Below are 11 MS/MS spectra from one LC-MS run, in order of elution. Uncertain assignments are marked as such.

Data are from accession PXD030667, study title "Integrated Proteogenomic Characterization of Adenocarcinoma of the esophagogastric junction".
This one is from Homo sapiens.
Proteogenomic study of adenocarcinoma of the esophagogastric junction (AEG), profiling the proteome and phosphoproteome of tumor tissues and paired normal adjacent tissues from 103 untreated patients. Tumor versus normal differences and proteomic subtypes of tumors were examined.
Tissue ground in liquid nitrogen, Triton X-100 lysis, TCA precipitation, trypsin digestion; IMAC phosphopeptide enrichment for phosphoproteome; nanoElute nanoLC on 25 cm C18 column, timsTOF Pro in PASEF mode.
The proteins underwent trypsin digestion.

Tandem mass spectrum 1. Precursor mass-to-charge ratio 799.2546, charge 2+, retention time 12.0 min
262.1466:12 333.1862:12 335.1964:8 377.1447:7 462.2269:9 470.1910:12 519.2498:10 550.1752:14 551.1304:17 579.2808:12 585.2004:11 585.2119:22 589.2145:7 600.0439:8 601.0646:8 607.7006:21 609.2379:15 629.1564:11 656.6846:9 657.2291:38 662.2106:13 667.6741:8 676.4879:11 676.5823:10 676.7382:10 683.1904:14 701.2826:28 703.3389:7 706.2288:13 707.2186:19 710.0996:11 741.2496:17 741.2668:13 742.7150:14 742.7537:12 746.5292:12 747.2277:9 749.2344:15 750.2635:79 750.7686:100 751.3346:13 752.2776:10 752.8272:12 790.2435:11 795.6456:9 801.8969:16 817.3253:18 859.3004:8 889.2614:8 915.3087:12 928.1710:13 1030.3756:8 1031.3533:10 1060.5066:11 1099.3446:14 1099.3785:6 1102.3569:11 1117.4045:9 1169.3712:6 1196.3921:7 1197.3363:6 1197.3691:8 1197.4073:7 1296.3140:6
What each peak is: 262.1466 (y2 +SR); 333.1862 (y3 +A); 462.2269 (y4 +E); 519.2498 (y5 +G); 915.3087 (y9); 1197.3363 (y11 +S(+79.97)N(+0.98)); 656.6846 (y12++ +D); 706.2288 (y13++ +V); 683.1904 (b6); 817.3253 (y9-H3PO4); 1099.3785 (y11-H3PO4); 550.1752 (y11-H3PO4++); 607.7006 (y12-H3PO4++); 657.2291 (y13-H3PO4++); 470.1910 (b5-H3PO4); 585.2119 (b6-H3PO4); 750.2635 (parent-H3PO4++); 790.2435 (parent-H2O++); 750.7686 (parent-H3PO4++ iso1)
Hits: {"GEVDS(+79.97)N(+0.98)GS(+79.97)DGGEASR": "probable"}
Molecular formula: C53H86N18O35P2
Cleavages seen: 8 of 14
Measured neutral mass: 1596.495 Da

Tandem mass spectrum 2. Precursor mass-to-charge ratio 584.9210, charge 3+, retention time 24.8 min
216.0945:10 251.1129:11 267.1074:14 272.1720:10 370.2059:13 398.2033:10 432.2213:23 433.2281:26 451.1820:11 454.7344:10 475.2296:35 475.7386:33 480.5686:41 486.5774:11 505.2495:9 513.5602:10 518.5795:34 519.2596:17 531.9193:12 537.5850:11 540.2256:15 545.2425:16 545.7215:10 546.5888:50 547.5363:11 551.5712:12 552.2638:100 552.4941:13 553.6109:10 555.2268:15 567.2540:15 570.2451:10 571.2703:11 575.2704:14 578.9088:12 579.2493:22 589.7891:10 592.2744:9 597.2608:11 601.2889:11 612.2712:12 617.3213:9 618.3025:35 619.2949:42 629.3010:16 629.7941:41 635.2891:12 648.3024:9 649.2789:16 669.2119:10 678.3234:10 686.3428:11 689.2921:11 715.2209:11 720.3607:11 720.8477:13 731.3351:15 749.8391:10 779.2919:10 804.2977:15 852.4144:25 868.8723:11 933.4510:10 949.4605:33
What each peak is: 432.2213 (y4); 618.3025 (y5 +W); 852.4144 (y7 +PH); 949.4605 (y8 +P); 475.2296 (y8++); 629.3010 (y11++ +GHN); 216.0945 (b2 +TN); 804.2977 (b7); 451.1820 (b8++ +P); 720.3607 (y13-H3PO4++); 398.2033 (b4-H3PO4); 592.2744 (b6-H3PO4); 552.2638 (parent-H3PO4+++); 579.2493 (parent-NH3+++); 575.2704 (internal-PPHWG)
Hits: {"TNS(+79.97)IGHNPPHWGAER": "favoured", "T(+79.97)NSIGHNPPHWGAER": "outside chance"}
Measured neutral mass: 1751.741 Da

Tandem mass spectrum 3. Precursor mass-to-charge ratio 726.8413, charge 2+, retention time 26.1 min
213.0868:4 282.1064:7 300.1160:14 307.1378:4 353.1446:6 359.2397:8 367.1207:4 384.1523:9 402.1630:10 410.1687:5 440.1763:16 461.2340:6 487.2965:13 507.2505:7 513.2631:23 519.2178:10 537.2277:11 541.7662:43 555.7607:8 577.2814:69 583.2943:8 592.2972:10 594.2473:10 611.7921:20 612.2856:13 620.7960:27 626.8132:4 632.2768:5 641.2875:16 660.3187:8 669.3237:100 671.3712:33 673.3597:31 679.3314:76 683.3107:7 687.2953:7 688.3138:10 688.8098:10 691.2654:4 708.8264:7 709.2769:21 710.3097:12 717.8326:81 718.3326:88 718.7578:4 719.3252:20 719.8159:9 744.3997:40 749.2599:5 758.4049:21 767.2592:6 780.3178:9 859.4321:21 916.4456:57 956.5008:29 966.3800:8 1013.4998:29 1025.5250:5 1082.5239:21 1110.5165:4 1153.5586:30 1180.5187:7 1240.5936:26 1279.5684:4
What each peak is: 359.2397 (y3 +AIR); 487.2965 (y4 +Q); 673.3597 (y6 +GE); 744.3997 (y7 +A); 859.4321 (y8 +D); 916.4456 (y9 +G); 1013.4998 (y10 +P); 507.2505 (y10++); 1082.5239 (y11 +S(-18.01)); 541.7662 (y11++); 1153.5586 (y12 +A); 577.2814 (y12++); 1240.5936 (y13 +S); 620.7960 (y13++); 669.3237 (y14++ +P); 213.0868 (b2 +DP); 300.1160 (b3 +S); 440.1763 (b5 +AS(-18.01)); 537.2277 (b6 +P); 594.2473 (b7 +G); 709.2769 (b8 +D); 780.3178 (b9 +A); 966.3800 (b11 +GE); 611.7921 (y13-H2O++); 612.2856 (y13-NH3++); 660.3187 (y14-H2O++); 282.1064 (b3-H2O); 353.1446 (b4-H2O); 519.2178 (b6-H2O); 691.2654 (b8-H2O); 717.8326 (parent-H2O++); 718.3326 (parent-NH3++)
Hits: {"DPSAS(-18.01)PGDAGEQAIR": "probable"}
Molecular formula: C59H93N19O24
Cleavages seen: 11 of 14
Measured neutral mass: 1451.668 Da

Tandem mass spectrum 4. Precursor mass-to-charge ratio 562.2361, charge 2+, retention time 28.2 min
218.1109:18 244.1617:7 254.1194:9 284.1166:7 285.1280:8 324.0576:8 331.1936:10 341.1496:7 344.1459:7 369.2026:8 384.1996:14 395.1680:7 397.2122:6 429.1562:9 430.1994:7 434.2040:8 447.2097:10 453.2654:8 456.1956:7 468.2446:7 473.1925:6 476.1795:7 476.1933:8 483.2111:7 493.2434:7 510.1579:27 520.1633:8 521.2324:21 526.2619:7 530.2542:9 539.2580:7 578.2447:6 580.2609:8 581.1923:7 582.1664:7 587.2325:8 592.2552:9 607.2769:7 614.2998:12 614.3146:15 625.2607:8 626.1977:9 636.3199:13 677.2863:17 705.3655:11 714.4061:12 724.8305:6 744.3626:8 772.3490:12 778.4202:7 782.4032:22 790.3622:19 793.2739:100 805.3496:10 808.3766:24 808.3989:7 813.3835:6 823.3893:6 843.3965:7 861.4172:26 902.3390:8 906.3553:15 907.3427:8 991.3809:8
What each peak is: 218.1109 (y2 +AQ); 331.1936 (y3 +I); 614.3146 (y6 +PAD); 782.4032 (y8 +PA); 510.1579 (b5); 793.2739 (b8 +PAD); 906.3553 (b9 +I); 324.0576 (b3-H2O); 341.1496 (b4-H3PO4); 808.3766 (b9-H3PO4); 468.2446 (internal-PADIA)
Hits: {"SSS(+79.97)PAPADIAQ": "uncertain", "S(+79.97)SSPAPADIAQ": "outside chance", "SS(+79.97)SPAPADIAQ": "outside chance"}
Measured neutral mass: 1122.458 Da

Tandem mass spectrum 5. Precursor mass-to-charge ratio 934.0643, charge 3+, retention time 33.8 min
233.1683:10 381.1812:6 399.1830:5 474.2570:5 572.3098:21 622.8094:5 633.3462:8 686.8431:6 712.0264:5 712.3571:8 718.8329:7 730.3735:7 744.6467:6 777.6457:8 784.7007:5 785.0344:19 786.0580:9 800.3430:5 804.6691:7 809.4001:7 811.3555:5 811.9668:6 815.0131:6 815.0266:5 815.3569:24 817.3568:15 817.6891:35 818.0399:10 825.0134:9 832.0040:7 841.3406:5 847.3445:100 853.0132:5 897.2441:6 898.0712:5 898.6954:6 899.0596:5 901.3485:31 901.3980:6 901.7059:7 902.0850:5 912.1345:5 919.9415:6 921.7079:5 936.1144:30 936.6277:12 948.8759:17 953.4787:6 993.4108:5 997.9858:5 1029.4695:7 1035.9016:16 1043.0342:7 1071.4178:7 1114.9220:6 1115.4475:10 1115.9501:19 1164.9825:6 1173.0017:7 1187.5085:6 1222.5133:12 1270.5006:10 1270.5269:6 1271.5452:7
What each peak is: 809.4001 (y9); 948.8759 (y18++); 1035.9016 (y20++ +SS); 1071.4178 (y21++ +A); 1270.5269 (y25++); 847.3445 (y25+++); 572.3098 (b5); 730.3735 (b7 +SA); 1173.0017 (y24-H3PO4++); 712.3571 (b7-H2O); 233.1683 (a2); 901.3980 (parent-H3PO4+++)
Hits: {"FLPDVSASSPEEPHS(+79.97)DSEGAGSGARPH": "uncertain", "FLPDVSASSPEEPHSDS(+79.97)EGAGSGARPH": "outside chance"}
Measured neutral mass: 2799.171 Da

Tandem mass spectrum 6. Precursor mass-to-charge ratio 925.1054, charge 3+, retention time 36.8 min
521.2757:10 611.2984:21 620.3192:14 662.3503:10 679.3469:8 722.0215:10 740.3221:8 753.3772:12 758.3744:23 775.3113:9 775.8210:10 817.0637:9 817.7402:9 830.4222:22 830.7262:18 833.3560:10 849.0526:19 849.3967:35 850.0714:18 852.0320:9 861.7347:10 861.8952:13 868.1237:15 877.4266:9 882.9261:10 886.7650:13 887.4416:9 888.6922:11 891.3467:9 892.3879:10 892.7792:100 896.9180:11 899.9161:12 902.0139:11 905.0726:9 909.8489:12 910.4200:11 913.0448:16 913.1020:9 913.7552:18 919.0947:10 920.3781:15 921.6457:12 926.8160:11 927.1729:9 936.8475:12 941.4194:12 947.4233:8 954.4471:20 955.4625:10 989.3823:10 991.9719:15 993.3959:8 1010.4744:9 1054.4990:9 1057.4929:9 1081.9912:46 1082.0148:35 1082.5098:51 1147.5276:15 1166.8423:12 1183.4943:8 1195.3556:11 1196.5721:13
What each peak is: nothing assigned
Hits: unassigned
Measured neutral mass: 2772.294 Da

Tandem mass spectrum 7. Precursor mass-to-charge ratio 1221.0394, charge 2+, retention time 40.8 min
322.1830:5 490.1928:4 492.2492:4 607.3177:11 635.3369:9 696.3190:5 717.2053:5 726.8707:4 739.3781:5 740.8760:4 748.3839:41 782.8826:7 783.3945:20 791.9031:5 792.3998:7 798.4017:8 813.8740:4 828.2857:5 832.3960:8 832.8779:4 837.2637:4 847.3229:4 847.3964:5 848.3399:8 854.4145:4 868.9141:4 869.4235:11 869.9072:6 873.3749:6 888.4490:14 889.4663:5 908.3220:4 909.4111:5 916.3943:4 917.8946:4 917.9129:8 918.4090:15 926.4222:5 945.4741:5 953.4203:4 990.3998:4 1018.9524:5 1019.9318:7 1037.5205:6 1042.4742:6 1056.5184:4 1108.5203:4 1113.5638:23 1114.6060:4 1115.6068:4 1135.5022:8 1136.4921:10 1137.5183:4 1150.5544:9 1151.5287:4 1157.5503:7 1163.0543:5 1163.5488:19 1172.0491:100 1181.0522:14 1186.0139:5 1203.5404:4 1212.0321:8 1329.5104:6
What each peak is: 322.1830 (y2 +FR); 607.3177 (y5 +PTS); 888.4490 (y8 +PPS); 945.4741 (y9 +G); 1113.5638 (y11 +PA); 635.3369 (y12++ +R); 748.3839 (y14++ +PE); 917.9129 (y17++ +GDS(+79.97)); 1018.9524 (y19++ +SD); 492.2492 (b5); 917.8946 (b18++); 739.3781 (y14-H2O++); 782.8826 (y15-H3PO4++); 909.4111 (y17-NH3++); 926.4222 (y18-H3PO4++); 848.3399 (b9-H3PO4); 868.9141 (b18-H3PO4++); 1172.0491 (parent-H3PO4++); 1212.0321 (parent-H2O++); 918.4090 (y17++ iso1)
Hits: {"AGYLSDGDS(+79.97)PERPAGPPSPTSFR": "secure"}
Molecular formula: C102H154N29O39P
Cleavages seen: 10 of 22
Measured neutral mass: 2440.064 Da

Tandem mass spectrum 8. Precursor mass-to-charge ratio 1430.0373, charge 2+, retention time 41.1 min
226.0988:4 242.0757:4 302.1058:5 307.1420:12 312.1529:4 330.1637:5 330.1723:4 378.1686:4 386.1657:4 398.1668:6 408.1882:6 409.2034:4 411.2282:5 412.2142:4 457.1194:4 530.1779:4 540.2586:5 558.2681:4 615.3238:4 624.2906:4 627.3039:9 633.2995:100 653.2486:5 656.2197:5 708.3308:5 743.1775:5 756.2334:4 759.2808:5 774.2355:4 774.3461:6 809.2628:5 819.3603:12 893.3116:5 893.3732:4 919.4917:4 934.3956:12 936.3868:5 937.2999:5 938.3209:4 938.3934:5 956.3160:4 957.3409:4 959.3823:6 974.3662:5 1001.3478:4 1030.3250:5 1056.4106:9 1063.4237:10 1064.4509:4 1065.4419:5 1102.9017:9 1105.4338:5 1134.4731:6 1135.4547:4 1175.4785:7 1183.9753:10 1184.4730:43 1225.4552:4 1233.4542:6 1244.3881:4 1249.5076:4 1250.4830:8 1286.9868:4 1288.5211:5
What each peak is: 307.1420 (y2 +C(+57.02)K); 408.1882 (y3 +T); 633.2995 (y5 +PQ); 819.3603 (y7 +GE); 934.3956 (y8 +D); 1063.4237 (y9 +E); 1134.4731 (y10 +A); 1249.5076 (y11 +D); 330.1637 (b3 +LDT); 558.2681 (b5 +VE); 774.3461 (b7 +SE); 312.1529 (b3-H2O); 540.2586 (b5-H2O); 627.3039 (b6-H2O)
Hits: {"LDTVESES(+79.97)DDEYFDAEDGEPQTC(+57.02)K": "uncertain", "LDTVESESDDEY(+79.97)FDAEDGEPQTC(+57.02)K": "outside chance", "LDTVES(+79.97)ESDDEYFDAEDGEPQTC(+57.02)K": "outside chance"}
Measured neutral mass: 2858.060 Da

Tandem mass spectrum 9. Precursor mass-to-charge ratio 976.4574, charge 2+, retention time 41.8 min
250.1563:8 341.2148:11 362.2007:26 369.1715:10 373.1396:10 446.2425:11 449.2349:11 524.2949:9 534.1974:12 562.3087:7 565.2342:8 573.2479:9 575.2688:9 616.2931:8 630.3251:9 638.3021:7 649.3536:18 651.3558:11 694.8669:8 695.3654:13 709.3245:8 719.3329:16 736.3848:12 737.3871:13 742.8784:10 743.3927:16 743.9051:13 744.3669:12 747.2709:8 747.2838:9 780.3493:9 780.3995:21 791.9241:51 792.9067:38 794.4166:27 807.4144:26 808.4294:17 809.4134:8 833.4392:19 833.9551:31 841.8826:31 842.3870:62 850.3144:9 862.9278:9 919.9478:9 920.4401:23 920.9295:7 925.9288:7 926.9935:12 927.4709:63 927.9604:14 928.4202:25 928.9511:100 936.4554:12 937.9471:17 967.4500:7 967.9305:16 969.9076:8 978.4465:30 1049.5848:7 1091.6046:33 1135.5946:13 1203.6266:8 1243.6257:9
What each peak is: 362.2007 (y3 +SQK); 449.2349 (y4 +S); 562.3087 (y5 +L); 649.3536 (y6 +S); 736.3848 (y7 +S); 807.4144 (y8 +A); 1135.5946 (y11 +SQL); 841.8826 (y16++); 925.9288 (y18++ +PA); 534.1974 (b5); 744.3669 (y15-H3PO4++); 792.9067 (y16-H3PO4++); 719.3329 (b8-H3PO4); 927.4709 (parent-H3PO4++); 967.4500 (parent-H2O++); 967.9305 (parent-NH3++); 842.3870 (y16++ iso1)
Hits: {"TPAPS(+79.97)PDASQLASSLSSQK": "probable"}
Molecular formula: C78H131N22O34P
Cleavages seen: 10 of 18
Measured neutral mass: 1950.900 Da

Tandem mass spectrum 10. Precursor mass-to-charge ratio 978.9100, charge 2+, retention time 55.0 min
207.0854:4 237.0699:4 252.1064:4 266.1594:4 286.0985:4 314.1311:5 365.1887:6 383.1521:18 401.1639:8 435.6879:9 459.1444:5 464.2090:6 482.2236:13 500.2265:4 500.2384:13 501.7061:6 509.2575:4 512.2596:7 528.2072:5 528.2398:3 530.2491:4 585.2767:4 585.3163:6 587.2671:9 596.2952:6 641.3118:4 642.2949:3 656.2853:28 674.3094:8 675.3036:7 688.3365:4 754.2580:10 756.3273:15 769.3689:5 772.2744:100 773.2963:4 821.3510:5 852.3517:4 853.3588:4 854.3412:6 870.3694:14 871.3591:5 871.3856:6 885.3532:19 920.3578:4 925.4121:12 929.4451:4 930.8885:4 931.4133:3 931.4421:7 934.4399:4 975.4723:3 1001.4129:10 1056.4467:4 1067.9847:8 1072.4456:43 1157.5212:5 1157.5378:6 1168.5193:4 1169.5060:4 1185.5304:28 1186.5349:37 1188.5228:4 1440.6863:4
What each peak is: 459.1444 (y4); 772.2744 (y7 +PSE); 885.3532 (y8 +L); 252.1064 (b2 +HN); 365.1887 (b3 +L); 512.2596 (b4 +F); 641.3118 (b5 +E); 756.3273 (b6 +D); 870.3694 (b7 +N); 1001.4129 (b8 +M); 1072.4456 (b9 +A); 1185.5304 (b10 +L); 754.2580 (y7-H2O); 852.3517 (b7-H2O); 853.3588 (b7-NH3); 528.2072 (b9-NH3++); 1168.5193 (b10-NH3); 1157.5378 (a10); 314.1311 (internal-PSE); 1186.5349 (b10 iso1)
Hits: {"HNLFEDNMALPSES(+79.97)VSS": "uncertain", "HNLFEDNMALPSESVS(+79.97)S": "outside chance", "HNLFEDNMALPSESVSS(+79.97)": "outside chance"}
Measured neutral mass: 1955.805 Da

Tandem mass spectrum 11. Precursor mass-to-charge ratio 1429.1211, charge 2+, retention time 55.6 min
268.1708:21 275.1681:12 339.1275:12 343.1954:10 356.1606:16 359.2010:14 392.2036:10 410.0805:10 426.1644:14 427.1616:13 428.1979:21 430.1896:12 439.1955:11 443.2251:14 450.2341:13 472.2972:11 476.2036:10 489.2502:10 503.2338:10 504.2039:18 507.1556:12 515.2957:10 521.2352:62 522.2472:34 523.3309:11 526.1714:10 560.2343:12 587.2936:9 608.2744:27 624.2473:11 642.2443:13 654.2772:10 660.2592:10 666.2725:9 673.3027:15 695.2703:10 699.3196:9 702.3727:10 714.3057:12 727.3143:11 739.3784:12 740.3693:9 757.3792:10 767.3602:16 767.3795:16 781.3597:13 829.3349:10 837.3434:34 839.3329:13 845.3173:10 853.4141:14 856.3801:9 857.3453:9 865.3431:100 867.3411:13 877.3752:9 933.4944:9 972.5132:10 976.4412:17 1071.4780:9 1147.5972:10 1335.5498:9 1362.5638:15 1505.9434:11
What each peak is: 521.2352 (y5); 608.2744 (y6 +S); 526.1714 (b4); 865.3431 (b7 +PEI); 503.2338 (y5-H2O); 504.2039 (y5-NH3); 976.4412 (y10-H2O); 654.2772 (b6-H3PO4); 767.3602 (b7-H3PO4); 1362.5638 (b12-NH3)
Hits: {"RSDS(+79.97)PEIPFQAAAGPSDGLDASSPGNSF": "uncertain", "RS(+79.97)DSPEIPFQAAAGPSDGLDASSPGNSF": "outside chance"}
Measured neutral mass: 2856.228 Da